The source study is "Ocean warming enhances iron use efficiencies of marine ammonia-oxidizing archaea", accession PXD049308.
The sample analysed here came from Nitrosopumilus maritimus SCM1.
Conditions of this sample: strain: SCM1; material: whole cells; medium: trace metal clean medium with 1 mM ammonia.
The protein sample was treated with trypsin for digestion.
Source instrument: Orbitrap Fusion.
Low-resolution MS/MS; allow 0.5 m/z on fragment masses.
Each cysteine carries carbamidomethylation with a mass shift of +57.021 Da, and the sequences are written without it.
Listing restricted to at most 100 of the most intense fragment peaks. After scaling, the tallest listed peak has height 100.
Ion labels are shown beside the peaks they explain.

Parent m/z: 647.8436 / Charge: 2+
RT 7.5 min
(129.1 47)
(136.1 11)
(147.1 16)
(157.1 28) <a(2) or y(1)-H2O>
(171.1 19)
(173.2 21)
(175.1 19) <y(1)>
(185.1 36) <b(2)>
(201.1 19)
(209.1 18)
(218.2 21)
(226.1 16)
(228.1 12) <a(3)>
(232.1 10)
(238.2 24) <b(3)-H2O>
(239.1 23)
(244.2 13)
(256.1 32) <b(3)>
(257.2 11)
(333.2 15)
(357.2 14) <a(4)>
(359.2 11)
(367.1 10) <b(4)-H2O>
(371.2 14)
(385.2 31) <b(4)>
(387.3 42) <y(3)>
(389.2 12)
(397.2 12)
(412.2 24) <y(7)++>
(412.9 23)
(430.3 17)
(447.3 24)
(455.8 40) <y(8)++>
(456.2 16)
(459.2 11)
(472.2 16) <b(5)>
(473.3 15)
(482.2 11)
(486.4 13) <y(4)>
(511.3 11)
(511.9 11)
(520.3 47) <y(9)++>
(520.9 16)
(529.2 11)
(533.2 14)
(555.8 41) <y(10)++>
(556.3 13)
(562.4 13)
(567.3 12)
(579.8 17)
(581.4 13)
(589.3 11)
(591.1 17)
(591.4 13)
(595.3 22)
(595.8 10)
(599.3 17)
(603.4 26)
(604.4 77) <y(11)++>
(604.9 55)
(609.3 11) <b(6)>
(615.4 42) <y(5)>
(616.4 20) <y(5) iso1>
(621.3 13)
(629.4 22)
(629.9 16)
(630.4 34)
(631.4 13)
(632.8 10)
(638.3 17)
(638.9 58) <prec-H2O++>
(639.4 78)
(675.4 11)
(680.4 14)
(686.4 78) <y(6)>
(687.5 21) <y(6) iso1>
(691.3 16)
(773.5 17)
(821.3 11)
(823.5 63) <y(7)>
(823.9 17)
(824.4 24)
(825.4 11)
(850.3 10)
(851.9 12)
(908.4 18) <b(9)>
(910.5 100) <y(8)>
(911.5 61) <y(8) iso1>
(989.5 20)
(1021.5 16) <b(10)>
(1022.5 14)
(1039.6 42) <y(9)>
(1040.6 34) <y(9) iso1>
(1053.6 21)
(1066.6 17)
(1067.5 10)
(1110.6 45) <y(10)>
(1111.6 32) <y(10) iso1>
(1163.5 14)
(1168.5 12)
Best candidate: SPAESHAEVIVR
Confidence: 99%
Molecular formula: C55H91N17O19 | Theoretical neutral mass: 1293.6677 Da | Precursor error: +3.8 ppm | Share of listed intensity explained: 49% | Backbone bonds with an ion: 11 of 11 | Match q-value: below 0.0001 | Taxon: Nitrosopumilus maritimus